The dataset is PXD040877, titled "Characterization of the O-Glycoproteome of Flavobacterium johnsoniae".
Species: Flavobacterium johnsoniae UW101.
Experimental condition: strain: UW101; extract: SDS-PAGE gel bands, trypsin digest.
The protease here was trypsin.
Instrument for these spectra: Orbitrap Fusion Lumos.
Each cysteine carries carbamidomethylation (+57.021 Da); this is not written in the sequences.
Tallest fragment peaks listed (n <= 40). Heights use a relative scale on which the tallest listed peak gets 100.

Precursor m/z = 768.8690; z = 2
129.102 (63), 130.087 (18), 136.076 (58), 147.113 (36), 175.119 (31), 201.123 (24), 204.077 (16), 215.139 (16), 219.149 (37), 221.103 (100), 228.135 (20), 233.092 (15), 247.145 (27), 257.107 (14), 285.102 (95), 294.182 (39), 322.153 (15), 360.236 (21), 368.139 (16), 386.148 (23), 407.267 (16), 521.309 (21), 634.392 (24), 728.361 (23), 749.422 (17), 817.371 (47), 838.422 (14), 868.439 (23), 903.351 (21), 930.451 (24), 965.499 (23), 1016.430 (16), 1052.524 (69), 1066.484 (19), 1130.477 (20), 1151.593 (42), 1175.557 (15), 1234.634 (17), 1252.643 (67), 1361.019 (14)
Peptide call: M[+15.9949]HTVSSEDLNLFK (99%)
PTMs: oxidation on M1
Theoretical neutral mass: 1535.7290 Da
Species: Flavobacterium johnsoniae
Observed mass: 1535.723 Da
Residues the ladder does not order: M1-H2, S6-E7
Fragment matches:
129.102 63 y1-H2O
130.087 18 y1-NH3
136.076 58 none
147.113 36 y1
175.119 31 none
201.123 24 int. TV
204.077 16 none
215.139 16 none
219.149 37 none
221.103 100 b2-CH4SO
228.135 20 int. LN
233.092 15 none
247.145 27 none
257.107 14 a2
285.102 95 b2
294.182 39 y2
322.153 15 b3-CH4SO
360.236 21 none
368.139 16 b3-H2O
386.148 23 b3
407.267 16 y3
521.309 21 y4
634.392 24 y5
728.361 23 none
749.422 17 y6
817.371 47 none
838.422 14 none
868.439 23 none
903.351 21 b8
930.451 24 none
965.499 23 y8
1016.430 16 b9
1052.524 69 y9
1066.484 19 b10-CH4SO
1130.477 20 b10
1151.593 42 y10
1175.557 15 none
1234.634 17 y11-H2O
1252.643 67 y11
1361.019 14 none